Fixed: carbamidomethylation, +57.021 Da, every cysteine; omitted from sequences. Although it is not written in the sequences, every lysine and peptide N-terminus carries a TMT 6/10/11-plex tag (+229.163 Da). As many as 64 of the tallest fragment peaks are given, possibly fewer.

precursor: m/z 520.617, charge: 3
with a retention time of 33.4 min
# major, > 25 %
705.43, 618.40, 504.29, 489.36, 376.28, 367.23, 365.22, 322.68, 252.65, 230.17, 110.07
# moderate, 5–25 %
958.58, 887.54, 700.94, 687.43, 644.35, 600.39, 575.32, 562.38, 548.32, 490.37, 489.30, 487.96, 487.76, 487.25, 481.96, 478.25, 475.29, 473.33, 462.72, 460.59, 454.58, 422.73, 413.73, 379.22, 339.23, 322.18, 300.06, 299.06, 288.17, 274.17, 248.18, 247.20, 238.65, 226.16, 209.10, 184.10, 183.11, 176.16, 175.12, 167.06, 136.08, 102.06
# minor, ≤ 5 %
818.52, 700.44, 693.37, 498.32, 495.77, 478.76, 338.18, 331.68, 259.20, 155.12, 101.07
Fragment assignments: {"imm(E)": 102.06, "imm(H)": 110.07, "internal HA": 209.10, "cleaved tag": 230.17, "b2^2": 252.65, "b3^2": 288.17, "b4-H3PO4^2": 322.68, "a1": 339.23, "b1": 367.23, "y1": 376.28, "b5-H3PO4^2": 379.22, "b6-H3PO4^2": 422.73, "b6-H2O^2": 462.72, "b7-H3PO4^2": 487.25, "p-H3PO4^3": 487.96, "y2": 489.36, "b2": 504.29, "y8-H3PO4^2": 548.32, "b3": 575.32, "y3-H2O": 600.39, "y3": 618.40, "b4-H3PO4": 644.35, "y4-H2O": 687.43, "y4": 705.43, "y5": 818.52, "y6-H3PO4": 887.54, "y7-H3PO4": 958.58}
ID: HHAS(ph)ISELK, confident
Mods: phosphorylation on S4
Formula: C60[13C]8H113N16[15N]2O21P
Calculated mass: 1558.8274 Da
Share of listed intensity explained: 69%
Backbone bonds with an ion: 8 of 8
Protein's organism: Mus musculus

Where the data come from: Species of origin: Mus musculus. Liver lysed in 8 M urea, reduced, alkylated and trypsin-digested. Peptides TMT-labelled and pooled, fractionated by high-pH reverse-phase HPLC into 12 fractions, IMAC phosphopeptide enrichment, then LC-MS/MS on a Q Exactive Plus. The sample: material: liver; extract: phosphopeptides (IMAC enrichment). Digestion enzyme: trypsin. Setup: Q Exactive Plus, HCD.